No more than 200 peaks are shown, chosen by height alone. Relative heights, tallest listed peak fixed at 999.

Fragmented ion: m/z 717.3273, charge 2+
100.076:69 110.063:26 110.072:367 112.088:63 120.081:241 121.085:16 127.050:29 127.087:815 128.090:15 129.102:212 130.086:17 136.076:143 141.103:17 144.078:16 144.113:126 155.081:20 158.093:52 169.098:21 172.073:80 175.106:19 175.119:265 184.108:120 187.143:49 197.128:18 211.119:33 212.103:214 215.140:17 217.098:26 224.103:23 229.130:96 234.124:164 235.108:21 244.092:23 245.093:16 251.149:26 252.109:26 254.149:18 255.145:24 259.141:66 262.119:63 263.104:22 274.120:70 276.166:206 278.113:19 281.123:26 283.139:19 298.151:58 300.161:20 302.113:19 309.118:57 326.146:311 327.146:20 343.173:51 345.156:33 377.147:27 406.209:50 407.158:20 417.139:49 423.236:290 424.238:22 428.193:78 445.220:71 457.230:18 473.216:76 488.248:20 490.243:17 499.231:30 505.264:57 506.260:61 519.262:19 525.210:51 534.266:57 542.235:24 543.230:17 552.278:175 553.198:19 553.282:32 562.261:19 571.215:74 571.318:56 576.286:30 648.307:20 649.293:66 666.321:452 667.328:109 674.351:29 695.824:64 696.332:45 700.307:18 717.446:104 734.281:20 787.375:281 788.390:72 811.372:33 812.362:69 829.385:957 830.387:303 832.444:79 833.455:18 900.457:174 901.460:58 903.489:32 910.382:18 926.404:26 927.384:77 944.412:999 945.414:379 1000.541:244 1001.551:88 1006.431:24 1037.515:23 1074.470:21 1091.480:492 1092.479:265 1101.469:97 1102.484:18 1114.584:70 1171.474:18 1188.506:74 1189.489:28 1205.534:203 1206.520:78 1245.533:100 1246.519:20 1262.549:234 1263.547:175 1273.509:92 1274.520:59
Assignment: K(+43.01)GNFDYNEFTR
Match confidence: medium, 80%
Alternatives: (+43.01)-KGNFDYNEFTR [very low, 10%]
Protein match: EF-hand domain-containing protein (DPMN_084397, A0A9D3YE82)
Peak labels, taking the likeliest candidate: 944.412: y7, 829.385: y6, 1091.480: y8, 666.321: y5, 945.414: y7 isotope, 326.146: b3-NH3, 830.387: y6 isotope, 423.236: y3, 1092.479: y8 isotope, 175.119: y1, 120.081: imm(F), 1262.549: y10, 212.103: b2-NH3, 276.166: y2, 1205.534: y9, 552.278: y4, 1263.547: y10 isotope, 234.124: internal NF-CO, 136.076: imm(Y), 144.113: a1, 667.328: y5 isotope, 229.130: b2, 172.073: internal GN, 927.384: y7-NH3, 473.216: b4-NH3, 1188.506: y9-NH3, 812.362: y6-NH3, 649.293: y5-NH3, 259.141: y2-NH3, 262.119: internal NF, 112.088: imm(R-NH3), 534.266: y4-H2O, 158.093: y1-NH3, 343.173: b3, 406.209: y3-NH3, 211.119: b2-H2O, 811.372: y6-H2O, 553.282: y4 isotope, 377.147: internal NFD, 926.404: y7-H2O, 244.092: internal NE, 424.238: y3 isotope, 263.104: internal FD, 235.108: internal FD-CO, 327.146: b3-NH3 isotope, 407.158: internal YNE, 648.307: y5-H2O, 278.113: internal YN, 490.243: b4, 144.078: internal GN-CO, 121.085: imm(F) isotope

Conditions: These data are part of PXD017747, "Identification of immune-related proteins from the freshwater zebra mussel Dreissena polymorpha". Sample origin: Dreissena polymorpha. The enzyme used for digestion was trypsin. Note that the instrument was Q Exactive HF.